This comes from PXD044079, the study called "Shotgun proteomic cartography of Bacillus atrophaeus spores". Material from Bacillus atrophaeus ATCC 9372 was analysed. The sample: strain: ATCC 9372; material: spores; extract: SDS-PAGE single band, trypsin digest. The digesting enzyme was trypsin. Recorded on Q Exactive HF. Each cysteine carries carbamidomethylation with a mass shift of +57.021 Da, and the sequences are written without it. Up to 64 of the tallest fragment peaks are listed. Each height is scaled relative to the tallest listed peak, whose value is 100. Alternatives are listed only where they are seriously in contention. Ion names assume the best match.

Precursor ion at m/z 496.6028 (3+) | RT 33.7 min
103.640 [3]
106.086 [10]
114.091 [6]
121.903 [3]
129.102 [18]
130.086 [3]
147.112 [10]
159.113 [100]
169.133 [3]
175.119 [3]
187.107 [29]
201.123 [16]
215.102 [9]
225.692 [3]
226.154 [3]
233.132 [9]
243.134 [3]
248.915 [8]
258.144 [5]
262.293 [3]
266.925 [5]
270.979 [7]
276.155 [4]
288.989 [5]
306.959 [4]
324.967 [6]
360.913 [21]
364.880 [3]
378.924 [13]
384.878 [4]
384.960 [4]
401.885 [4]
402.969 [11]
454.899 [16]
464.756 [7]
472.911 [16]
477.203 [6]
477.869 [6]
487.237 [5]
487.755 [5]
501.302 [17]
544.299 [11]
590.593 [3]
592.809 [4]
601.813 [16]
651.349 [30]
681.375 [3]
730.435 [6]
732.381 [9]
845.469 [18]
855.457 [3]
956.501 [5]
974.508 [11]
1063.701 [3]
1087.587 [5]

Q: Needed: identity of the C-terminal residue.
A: The residue is lysine (K).

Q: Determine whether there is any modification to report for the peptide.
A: Modifications to report: none.

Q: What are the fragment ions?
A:
- 147.112: y1 +K
- 276.155: y2 +E
- 501.302: y4 +PK
- 730.435: y6 +TK
- 845.469: y7 +D
- 974.508: y8 +E
- 487.755: y8 2+
- 1087.587: y9 +I
- 544.299: y9 2+
- 601.813: y10 2+ +D
- 651.349: y11 2+ +V
- 187.107: b2 +SV
- 129.102: y1-H2O
- 130.086: y1-NH3
- 258.144: y2-H2O
- 956.501: y8-H2O
- 592.809: y10-H2O 2+
- 159.113: a2
- 215.102: int(VD)
- 226.154: int(KP)
- 243.134: int(IE)

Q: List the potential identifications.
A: SVVDIEDTKPKEK [99%]

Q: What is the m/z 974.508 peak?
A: Peak at m/z 974.508, assigned y8: the last 8 residues (EDTKPKEK), charge 1+.

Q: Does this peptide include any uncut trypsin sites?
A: 1 altogether: after K11.